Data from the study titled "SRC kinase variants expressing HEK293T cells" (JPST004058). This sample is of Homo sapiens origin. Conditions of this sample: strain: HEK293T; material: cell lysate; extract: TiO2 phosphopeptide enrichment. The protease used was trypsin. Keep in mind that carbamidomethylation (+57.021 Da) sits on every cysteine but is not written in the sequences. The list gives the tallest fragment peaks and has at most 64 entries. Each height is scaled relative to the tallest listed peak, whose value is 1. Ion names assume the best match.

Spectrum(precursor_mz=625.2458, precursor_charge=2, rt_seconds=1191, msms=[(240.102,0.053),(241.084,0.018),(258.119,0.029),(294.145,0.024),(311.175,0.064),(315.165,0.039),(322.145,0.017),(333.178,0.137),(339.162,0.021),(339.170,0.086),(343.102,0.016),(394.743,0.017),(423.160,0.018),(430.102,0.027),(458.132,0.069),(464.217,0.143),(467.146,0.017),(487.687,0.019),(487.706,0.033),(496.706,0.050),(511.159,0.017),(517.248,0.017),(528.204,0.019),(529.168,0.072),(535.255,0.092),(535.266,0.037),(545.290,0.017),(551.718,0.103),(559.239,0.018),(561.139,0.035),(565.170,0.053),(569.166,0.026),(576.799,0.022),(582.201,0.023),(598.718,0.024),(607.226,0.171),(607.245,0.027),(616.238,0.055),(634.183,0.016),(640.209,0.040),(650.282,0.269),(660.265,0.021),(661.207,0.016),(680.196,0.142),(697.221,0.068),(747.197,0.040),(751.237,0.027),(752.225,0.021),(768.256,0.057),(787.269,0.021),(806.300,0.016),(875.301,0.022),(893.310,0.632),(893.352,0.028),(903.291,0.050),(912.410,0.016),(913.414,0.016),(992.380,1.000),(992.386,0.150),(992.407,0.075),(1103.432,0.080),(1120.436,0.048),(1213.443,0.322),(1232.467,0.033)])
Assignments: {"333.178": "y3 +GEK", "464.217": "y4 +M", "535.255": "y5 +A", "650.282": "y6 +D", "893.310": "y7 +Y[Phospho]", "992.380": "y8 +V", "1120.436": "y9 +Q", "315.165": "y3-H2O", "517.248": "y5-H2O", "875.301": "y7-H2O", "487.687": "y8-H2O++", "551.718": "y9-H2O++", "241.084": "b2-NH3", "339.170": "b3-H2O", "582.201": "b4-H2O", "697.221": "b5-H2O", "768.256": "b6-H2O", "616.238": "prec-H2O++", "430.102": "Y[Phospho]DA internal", "458.132": "VY[Phospho]D internal", "529.168": "VY[Phospho]DA internal", "561.139": "Y[Phospho]DAM internal"}
Sequences that fit:
* EQVY[Phospho]DAMGEK	very high
Theoretical neutral mass: 1248.4734 Da
Share of listed intensity explained: 61%
Backbone bonds with an ion: 7 of 9
Protein: Nuclear autoantigenic sperm protein (NASP, P49321)
Protein's organism: Homo sapiens